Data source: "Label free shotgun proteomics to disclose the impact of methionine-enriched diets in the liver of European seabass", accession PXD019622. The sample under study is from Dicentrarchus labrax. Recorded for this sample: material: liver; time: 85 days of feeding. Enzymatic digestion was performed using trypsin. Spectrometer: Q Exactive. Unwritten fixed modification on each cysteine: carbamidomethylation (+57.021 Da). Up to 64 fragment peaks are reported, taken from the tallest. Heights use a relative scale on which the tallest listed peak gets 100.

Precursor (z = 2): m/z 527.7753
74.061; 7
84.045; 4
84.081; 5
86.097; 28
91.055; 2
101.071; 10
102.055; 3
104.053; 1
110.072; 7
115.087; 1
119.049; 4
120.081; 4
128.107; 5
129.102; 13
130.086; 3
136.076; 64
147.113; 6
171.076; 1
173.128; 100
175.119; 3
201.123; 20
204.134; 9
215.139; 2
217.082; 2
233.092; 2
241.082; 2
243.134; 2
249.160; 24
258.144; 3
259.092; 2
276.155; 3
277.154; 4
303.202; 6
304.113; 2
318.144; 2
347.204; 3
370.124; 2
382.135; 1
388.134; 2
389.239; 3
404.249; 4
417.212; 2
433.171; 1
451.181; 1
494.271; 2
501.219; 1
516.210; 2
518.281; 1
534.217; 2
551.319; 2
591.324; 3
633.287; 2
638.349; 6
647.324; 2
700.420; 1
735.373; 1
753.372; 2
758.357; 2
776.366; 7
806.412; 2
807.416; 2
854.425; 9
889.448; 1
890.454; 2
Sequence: TVTN[Deamidated]SFTVGK (very high)
Molecular formula: C46H75N11O17
Intensity explained: 49%
Observed mass: 1053.536 Da
Residues whose order the peaks leave open: T1-V2
Ion assignments: 173.128 a2+ | 201.123 b2+ | 129.102 y1-H2O+ | 204.134 y2+ | 854.425 y8+ | 74.061 a1+ | 147.113 y1+ | 303.202 y3+ | 638.349 y6+ | 84.081 K-NH3 immonium | 404.249 y4+ | 120.081 F immonium | 130.086 y1-NH3+ | 258.144 internal-TVG | 753.372 y7+ | 217.082 internal-TN[Deamidated] | 304.113 internal-TN[Deamidated]S | 633.287 b6-H2O+ | 551.319 y5+ | 451.181 internal-TN[Deamidated]SF | 735.373 y7-H2O+